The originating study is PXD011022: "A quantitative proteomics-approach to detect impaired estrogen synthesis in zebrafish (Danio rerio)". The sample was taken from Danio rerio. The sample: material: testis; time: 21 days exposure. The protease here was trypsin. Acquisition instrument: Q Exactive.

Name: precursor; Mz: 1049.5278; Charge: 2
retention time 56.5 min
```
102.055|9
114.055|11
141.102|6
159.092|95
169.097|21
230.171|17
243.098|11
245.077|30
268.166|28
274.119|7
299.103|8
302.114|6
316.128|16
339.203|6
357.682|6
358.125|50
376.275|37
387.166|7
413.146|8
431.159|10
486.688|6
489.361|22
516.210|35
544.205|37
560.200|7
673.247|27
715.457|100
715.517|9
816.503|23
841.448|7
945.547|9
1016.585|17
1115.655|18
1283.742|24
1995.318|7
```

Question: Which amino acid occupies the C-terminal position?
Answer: K = lysine.

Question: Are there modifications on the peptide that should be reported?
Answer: Yes. On the peptide: acetylation on the N-terminus and a TMT 6/10/11-plex tag on K17.

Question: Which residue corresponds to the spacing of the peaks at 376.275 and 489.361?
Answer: Measured gap 113.086 versus residue mass 113.084: a match to leucine or isoleucine (L/I).

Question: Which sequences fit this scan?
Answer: [+42.0106]-AEDWEAAPAVAETPEIK[+229.1629]
Estimated probability: 0.99
Could also be: none close

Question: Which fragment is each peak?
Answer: 715.46 -> y4, 159.09 -> Imm-W, 358.13 -> b3, 544.21 -> b4, 376.28 -> y1, 516.21 -> a4, 245.08 -> internal-ED, 268.17 -> internal-PAV, 673.25 -> b5, 1283.74 -> y10, 816.50 -> y5, 489.36 -> y2, 169.10 -> internal-AP, 1115.66 -> y8, 1016.59 -> y7, 230.17 -> cleaved tag, 316.13 -> internal-WE, 243.10 -> b2, 114.06 -> b1, 431.16 -> internal-EDW, 945.55 -> y6, 102.06 -> Imm-E, 413.15 -> internal-EDW-H2O, 274.12 -> internal-DW-CO, 387.17 -> internal-WEA, 560.20 -> internal-EDWE, 302.11 -> internal-DW, 141.10 -> internal-AP-CO, 339.20 -> internal-APAV